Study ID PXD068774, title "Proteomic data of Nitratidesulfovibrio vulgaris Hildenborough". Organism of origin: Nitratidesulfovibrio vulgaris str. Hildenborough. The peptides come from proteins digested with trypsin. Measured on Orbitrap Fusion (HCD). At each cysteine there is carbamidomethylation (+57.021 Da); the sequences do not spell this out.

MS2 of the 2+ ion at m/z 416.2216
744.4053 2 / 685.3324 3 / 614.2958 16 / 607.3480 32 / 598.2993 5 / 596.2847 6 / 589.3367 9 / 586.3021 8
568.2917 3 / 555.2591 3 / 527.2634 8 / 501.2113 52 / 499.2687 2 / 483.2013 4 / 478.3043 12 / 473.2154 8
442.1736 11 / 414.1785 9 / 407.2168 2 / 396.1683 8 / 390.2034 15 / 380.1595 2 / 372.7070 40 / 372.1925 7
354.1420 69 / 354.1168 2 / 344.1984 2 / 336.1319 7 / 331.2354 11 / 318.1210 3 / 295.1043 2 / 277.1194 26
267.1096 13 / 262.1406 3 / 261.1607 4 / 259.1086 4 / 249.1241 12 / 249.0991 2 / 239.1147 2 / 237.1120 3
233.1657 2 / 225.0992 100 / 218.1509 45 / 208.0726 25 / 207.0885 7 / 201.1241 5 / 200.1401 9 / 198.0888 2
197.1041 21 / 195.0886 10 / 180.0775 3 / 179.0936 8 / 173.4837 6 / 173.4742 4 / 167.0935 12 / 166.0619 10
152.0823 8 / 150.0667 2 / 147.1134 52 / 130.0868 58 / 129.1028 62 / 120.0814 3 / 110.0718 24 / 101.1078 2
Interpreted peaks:
225.10,b2
354.14,b3
129.10,y1-18
130.09,y1-17
147.11,y1
501.21,b4
218.15,y2
372.71,y6^2
607.35,y5
277.12,int(EF)
110.07,immonium H
197.10,a2
614.30,b5
390.20,int(EFL)
267.11,int(HE)
478.30,y4
249.12,int(EF-28)
331.24,y3
414.18,int(HEF)
200.14,y2-18
589.34,y5-18
473.22,a4
527.26,int(HEFL)
586.30,a5
396.17,int(HEF-18)
336.13,b3-18
207.09,b2-18
372.19,int(EFL-18)
596.28,b5-18
201.12,y2-17
483.20,b4-18
259.11,int(EF-18)
261.16,int(FL)
685.33,b6
120.08,immonium F
239.11,int(HE-28)
744.41,y6
249.10,int(HE-18)
101.11,immonium K
407.22,precursor-18^2
233.17,int(FL-28)
Rank 1: SHEFLAK
Est. probability: 99%
Mods: none
Theoretical neutral mass: 830.4287 Da
Precursor mass error: -0.0 ppm
Explained intensity: 86%
Bonds covered: 6 of 6
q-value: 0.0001
From protein: sulfate adenylyltransferase (sat, Q72CI8)
Location: 218-224
Neutral mass: 830.429 Da
Residues the ladder does not order: none